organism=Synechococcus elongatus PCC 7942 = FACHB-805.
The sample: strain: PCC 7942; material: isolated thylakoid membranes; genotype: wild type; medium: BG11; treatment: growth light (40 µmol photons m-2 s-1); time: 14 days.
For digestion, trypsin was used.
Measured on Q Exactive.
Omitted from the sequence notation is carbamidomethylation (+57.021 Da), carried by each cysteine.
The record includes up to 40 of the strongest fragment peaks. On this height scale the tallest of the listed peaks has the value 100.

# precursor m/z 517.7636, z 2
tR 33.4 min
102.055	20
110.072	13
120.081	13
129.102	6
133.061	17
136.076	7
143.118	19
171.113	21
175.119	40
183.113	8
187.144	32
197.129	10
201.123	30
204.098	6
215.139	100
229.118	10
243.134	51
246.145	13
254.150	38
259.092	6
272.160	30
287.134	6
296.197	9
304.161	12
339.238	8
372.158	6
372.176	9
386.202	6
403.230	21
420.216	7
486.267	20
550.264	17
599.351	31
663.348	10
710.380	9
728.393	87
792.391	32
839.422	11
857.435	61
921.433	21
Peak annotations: 102.06 [imm(E)] | 175.12 [y1] | 215.14 [a2] | 243.13 [b2] | 287.13 [y2-NH3] | 304.16 [y2] | 372.18 [b3] | 386.20 [y3-NH3] | 403.23 [y3] | 486.27 [y4-CH4SO] | 550.26 [y4] | 599.35 [y5-CH4SO] | 663.35 [y5] | 728.39 [y6-CH4SO] | 792.39 [y6] | 857.44 [y7-CH4SO] | 921.43 [y7]
Ranking:
* IEELM[Oxidation]VER, 99%
Modifications: oxidation on M5 | Formula: C43H75N11O16S | Calculated monoisotopic mass: 1033.5114 Da | Explained intensity: 62% | Bond coverage: 7 of 7 | Measured neutral mass: 1033.513 Da | Order not fixed by the main ion series: none